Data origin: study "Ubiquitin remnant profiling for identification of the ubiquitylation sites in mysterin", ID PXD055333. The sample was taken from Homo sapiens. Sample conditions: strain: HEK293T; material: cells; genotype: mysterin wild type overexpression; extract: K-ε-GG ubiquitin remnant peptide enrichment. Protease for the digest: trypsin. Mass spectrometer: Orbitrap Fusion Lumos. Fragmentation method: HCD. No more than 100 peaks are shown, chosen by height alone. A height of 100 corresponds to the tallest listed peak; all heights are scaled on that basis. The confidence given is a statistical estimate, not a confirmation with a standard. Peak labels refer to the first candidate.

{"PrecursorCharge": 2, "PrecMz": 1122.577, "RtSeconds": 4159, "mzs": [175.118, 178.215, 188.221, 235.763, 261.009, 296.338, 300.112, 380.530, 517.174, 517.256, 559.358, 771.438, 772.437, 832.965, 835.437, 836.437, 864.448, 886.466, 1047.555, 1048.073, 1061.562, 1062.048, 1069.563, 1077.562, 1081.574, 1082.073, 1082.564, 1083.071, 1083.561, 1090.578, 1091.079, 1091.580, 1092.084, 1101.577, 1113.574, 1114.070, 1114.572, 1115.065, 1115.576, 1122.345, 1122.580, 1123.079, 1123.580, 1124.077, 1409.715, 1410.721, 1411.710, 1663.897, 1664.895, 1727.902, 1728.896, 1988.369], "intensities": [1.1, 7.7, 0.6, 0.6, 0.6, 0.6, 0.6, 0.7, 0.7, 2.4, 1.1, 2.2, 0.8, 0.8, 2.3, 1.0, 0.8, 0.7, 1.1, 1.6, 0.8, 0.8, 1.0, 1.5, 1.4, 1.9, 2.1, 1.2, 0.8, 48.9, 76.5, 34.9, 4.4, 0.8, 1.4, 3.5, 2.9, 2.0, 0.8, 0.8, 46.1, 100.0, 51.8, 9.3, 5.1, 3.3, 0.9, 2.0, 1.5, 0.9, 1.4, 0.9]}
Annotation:
y(1) 175.118
y(5) 559.358
y(7) 835.437
y(14) 1727.902
y(14) 2+ 864.448
b(4) 517.256
b(11) 1409.715
y(7)-CH4SO 771.438
y(8)-CH4SO 886.466
y(14)-CH4SO 1663.897
precursor-CH4SO 2+ 1090.578
precursor-H2O 2+ 1113.574
precursor-NH3 2+ 1114.070
precursor 2+ 1122.580
y(7)-CH4SO iso1 772.437
y(7) iso1 836.437
precursor-CH4SO 2+ iso1 1091.079
precursor-CH4SO 2+ iso2 1091.580
precursor-CH4SO 2+ iso3 1092.084
precursor-NH3 2+ iso1 1114.572
precursor-NH3 2+ iso2 1115.065
precursor-NH3 2+ iso3 1115.576
precursor 2+ iso1 1123.079
precursor 2+ iso2 1123.580
precursor 2+ iso3 1124.077
b(11) iso1 1410.721
y(14)-CH4SO iso1 1664.895
y(14) iso1 1728.896
Best hit: VTC(cam)RPPK(gg)EVIDM(ox)ELSALR (60%)